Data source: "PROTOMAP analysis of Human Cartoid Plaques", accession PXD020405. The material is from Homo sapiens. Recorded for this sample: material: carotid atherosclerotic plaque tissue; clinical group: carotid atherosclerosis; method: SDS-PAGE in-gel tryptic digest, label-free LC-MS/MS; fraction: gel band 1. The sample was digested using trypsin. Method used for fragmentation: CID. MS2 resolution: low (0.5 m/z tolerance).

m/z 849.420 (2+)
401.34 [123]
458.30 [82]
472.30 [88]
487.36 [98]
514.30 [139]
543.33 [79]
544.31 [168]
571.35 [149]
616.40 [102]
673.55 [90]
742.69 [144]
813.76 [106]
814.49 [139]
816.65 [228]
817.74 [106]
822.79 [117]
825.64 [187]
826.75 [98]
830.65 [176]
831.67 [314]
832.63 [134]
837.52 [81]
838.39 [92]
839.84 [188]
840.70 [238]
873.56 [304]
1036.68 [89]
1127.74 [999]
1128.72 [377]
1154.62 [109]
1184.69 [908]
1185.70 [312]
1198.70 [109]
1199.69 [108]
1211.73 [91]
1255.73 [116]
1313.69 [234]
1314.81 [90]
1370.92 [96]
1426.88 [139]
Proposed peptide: VDIDAPDVSIEGPD(+57.02)AK
Estimated confidence: 0.70
Also possible: none of these (0.30)
Neutral mass: 1696.825 Da
Marked peaks:
m/z 487.36: y4
m/z 514.30: b5
m/z 544.31: y5
m/z 673.55: y6
m/z 742.69: y14 2+
m/z 825.64: b8
m/z 826.75: b8 13C
m/z 840.70: precursor-H2O 2+
m/z 873.56: y8
m/z 1154.62: b11
m/z 1184.69: y11
m/z 1185.70: y11 13C
m/z 1211.73: b12
m/z 1255.73: y12